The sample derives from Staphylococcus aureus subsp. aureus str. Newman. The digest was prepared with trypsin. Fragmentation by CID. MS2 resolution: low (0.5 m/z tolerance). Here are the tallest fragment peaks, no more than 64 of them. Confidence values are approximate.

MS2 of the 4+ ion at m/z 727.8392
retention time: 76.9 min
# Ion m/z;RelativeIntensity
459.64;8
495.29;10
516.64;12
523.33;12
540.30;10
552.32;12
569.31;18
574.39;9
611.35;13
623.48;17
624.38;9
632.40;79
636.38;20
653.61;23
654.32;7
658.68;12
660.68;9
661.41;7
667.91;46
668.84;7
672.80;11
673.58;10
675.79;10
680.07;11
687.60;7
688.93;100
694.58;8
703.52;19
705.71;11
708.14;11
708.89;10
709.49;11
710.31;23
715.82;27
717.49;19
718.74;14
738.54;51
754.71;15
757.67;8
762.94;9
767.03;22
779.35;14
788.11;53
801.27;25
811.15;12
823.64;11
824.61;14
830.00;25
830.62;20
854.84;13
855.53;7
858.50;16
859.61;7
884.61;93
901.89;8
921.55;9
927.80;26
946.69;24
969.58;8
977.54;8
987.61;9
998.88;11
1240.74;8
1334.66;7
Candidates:
- AGEYSDC[+57.0215]HDADLVVIC[+57.0215]AGAAQK[+8.0142]PGETR[+10.0083], probability 99%
PTMs: carbamidomethylation on C7, carbamidomethylation on C16, a heavy SILAC label on K22 and a heavy SILAC label on R27 | Elemental formula: C107[13C]12H188N30[15N]6O44S2 | Bond coverage: 11 of 26 | Protein's organism: Staphylococcus aureus | Observed mass: 2907.328 Da
What each peak is:
552.32 y11++ or y5-NH3
569.31 y5
611.35 b11++
632.40 y12++
667.91 b12++
688.93 y13++
717.49 b13++
738.54 y14++
762.94 y21+++
767.03 b14++
788.11 y15++
801.27 y22+++
823.64 b15++
884.61 y24+++
901.89 y17++
946.69 y26+++
1334.66 b12